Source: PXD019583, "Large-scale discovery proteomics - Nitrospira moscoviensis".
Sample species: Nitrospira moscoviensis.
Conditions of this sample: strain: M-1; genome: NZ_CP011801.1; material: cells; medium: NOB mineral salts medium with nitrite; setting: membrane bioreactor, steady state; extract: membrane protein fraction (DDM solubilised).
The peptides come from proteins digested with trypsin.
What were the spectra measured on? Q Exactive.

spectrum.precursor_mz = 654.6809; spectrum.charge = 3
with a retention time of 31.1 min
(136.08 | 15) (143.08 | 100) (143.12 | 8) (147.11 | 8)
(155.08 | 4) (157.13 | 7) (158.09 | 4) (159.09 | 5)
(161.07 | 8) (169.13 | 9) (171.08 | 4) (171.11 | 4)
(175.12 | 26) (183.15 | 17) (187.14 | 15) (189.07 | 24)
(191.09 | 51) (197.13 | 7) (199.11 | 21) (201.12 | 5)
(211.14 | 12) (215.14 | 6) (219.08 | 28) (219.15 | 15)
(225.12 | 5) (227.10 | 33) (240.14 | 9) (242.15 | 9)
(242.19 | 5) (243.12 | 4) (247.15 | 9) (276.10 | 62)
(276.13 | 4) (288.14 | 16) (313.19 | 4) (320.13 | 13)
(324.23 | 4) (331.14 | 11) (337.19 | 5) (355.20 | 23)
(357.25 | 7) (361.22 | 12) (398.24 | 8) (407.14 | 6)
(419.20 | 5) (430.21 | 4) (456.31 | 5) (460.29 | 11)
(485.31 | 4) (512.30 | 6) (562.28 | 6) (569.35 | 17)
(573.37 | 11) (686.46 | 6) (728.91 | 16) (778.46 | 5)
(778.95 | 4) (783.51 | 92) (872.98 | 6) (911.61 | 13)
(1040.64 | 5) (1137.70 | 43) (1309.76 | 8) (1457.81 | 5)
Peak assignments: 158.09 -> y1-NH3, 161.07 -> internal MG-CO, 175.12 -> y1, 183.15 -> internal PL-CO, 189.07 -> internal MG, 191.09 -> a2, 199.11 -> internal PE-CO, 211.14 -> internal PL, 219.08 -> b2, 219.15 -> internal VF-CO, 227.10 -> internal PE, 247.15 -> internal VF, 276.10 -> b3, 288.14 -> internal GMV, 320.13 -> internal FGD, 324.23 -> internal PLL, 337.19 -> internal PEK-H2O, 355.20 -> internal PEK, 361.22 -> y3, 407.14 -> b4, 419.20 -> internal VFGD, 456.31 -> y8++, 460.29 -> y4, 569.35 -> y10++, 573.37 -> y5, 686.46 -> y6, 728.91 -> y13++, 778.46 -> y14++, 783.51 -> y7, 911.61 -> y8, 1040.64 -> y9, 1137.70 -> y10, 1309.76 -> y12
Candidate sequences:
#1 SMGMVFGDPEKPLLVSVR (near certain, 99%)
Formula: C87H144N22O25S2
Mass error: +4.8 ppm
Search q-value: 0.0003
Organism: Nitrospira moscoviensis